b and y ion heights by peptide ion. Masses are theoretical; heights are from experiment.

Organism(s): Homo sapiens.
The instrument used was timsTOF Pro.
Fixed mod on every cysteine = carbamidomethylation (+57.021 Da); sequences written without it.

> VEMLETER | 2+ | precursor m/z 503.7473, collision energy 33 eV
360.159 70 b3
405.209 66 y3
534.252 77 y4
647.336 74 y5
778.376 100 y6
907.419 36 y7

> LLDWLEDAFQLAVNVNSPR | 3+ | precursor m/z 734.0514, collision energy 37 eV
359.204 100 y3
528.282 36 b4
572.315 49 y5
686.358 65 y6
770.408 59 b6
785.426 35 y7
856.464 47 y8
885.435 36 b7
956.472 7 b8
969.548 48 y9

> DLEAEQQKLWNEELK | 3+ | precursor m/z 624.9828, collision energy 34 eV
358.161 100 b3
429.198 18 b4
518.282 80 y4
594.325 69 y9^2
632.325 38 y5
658.354 61 y10^2
722.875 57 y11^2
758.394 92 y12^2
818.404 33 y6
822.915 66 y13^2
931.488 34 y7
1055.537 48 b9
1059.583 33 y8
1187.642 98 y9
1315.700 39 y10

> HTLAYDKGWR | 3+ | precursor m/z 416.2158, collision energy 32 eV
239.114 47 b2
331.174 100 y5^2
352.198 64 b3
361.198 47 y2
418.220 84 y3
423.235 32 b4
546.315 65 y4
661.342 41 y5
824.405 18 y6
895.442 36 y7